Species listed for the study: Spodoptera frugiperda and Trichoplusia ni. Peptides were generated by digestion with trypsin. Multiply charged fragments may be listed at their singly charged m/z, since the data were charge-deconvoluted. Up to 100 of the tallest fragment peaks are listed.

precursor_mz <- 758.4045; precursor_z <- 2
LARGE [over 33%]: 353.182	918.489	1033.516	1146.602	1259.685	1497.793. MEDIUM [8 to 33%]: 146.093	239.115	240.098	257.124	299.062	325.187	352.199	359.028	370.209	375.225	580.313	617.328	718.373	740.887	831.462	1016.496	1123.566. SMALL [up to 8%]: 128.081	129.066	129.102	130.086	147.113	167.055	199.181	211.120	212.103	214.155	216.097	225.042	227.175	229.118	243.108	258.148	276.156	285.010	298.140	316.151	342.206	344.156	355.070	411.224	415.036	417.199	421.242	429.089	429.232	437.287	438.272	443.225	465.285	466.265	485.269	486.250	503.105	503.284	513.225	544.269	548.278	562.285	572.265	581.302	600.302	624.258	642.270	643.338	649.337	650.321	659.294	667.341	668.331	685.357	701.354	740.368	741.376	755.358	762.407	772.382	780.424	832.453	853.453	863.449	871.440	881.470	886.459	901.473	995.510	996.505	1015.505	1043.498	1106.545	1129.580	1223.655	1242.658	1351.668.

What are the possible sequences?
QQLIDSLTNQVEK, probability 99%

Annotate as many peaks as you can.
y1	147.113
y2	276.156
y3	375.225
y4	503.284
y5	617.328
y6	718.373
y7	831.462
y8	918.489
y9	1033.516
y10	1146.602
y11	1259.685
b2	257.124
b3	370.209
b6	685.357
y1-H2O	129.102
y1-NH3	130.086
y2-H2O	258.148
y4-H2O	485.269
y4-NH3	486.250
y5-NH3	600.302
y6-NH3	701.354
y8-NH3	901.473
y9-H2O	1015.505
y9-NH3	1016.496
y10-NH3	1129.580
y11-NH3	1242.658
b2-H2O	239.115
b2-NH3	240.098
b3-H2O	352.199
b3-NH3	353.182
b4-H2O	465.285
b4-NH3	466.265
b5-H2O	580.313
b5-NH3	581.302
b6-H2O	667.341
b6-NH3	668.331
b7-H2O	780.424
b8-H2O	881.470
b9-H2O	995.510
b9-NH3	996.505
b10-H2O	1123.566
LI-CO internal	199.181
TN internal	216.097
LI internal	227.175
ID internal	229.118
NQ internal	243.108
IDS-H2O internal	298.140
IDS internal	316.151
LID internal	342.206
TNQ internal	344.156
DSLT internal	417.199
LIDS internal	429.232
TNQV internal	443.225

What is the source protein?
RILP-like protein homolog isoform X1 (LOC118274839, A0A9R0DCV5, Spodoptera frugiperda), residues 181 to 193; it is shared, with other genes numbering 2.

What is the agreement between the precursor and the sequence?
Computed m/z 758.4043, giving +0.3 ppm error.

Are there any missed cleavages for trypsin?
Missed sites: 0.